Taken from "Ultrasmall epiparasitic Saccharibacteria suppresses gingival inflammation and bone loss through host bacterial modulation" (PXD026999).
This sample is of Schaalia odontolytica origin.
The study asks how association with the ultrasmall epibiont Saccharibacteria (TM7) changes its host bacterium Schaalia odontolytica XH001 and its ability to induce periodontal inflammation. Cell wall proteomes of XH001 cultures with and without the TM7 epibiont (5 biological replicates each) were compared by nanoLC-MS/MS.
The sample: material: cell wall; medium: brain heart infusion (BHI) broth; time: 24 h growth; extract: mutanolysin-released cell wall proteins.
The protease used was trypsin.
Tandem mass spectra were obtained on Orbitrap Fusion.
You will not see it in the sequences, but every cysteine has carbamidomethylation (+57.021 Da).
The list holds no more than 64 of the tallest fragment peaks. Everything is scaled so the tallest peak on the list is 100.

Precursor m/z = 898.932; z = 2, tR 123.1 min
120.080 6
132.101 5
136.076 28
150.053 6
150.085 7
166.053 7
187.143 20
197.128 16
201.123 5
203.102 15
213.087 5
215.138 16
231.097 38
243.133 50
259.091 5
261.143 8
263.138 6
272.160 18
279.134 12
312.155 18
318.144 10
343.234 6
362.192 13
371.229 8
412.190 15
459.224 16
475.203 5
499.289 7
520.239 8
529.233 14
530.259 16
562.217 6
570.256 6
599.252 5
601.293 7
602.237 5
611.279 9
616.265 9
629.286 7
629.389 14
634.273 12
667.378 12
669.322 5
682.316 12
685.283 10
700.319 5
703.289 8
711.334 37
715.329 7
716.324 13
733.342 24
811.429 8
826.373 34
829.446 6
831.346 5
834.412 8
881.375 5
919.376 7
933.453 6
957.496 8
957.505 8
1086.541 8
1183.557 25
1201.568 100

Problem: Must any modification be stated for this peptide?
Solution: No reportable modification.

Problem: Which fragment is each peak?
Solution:
- y1 +L, 132.10
- y2 +E, 261.14
- y3 +T, 362.19
- b2 +TI, 215.14
- b3 +G, 272.16
- b4 +V, 371.23
- b5 +Q, 499.29
- b9, 829.45
- b10 +Q, 957.50
- b11 +E, 1086.54
- b12 +D, 1201.57
- y2-H2O, 243.13
- b2-H2O, 197.13
- b9-H2O, 811.43
- b12-H2O, 1183.56
- a2, 187.14
- a4, 343.23
- TE-CO internal, 203.10
- TE-H2O internal, 213.09
- TE internal, 231.10
- Imm-Y, 136.08

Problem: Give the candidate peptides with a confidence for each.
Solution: {"TIGVQTGTAQEDYATEL": "near certain"}

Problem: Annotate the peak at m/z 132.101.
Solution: m/z 132.101 is due to y1, that is, the last residue (L), charge 1+.

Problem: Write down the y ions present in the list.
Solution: y1, y2 and y3.

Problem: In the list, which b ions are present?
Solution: b2, b3, b4, b5, b9, b10, b11 and b12.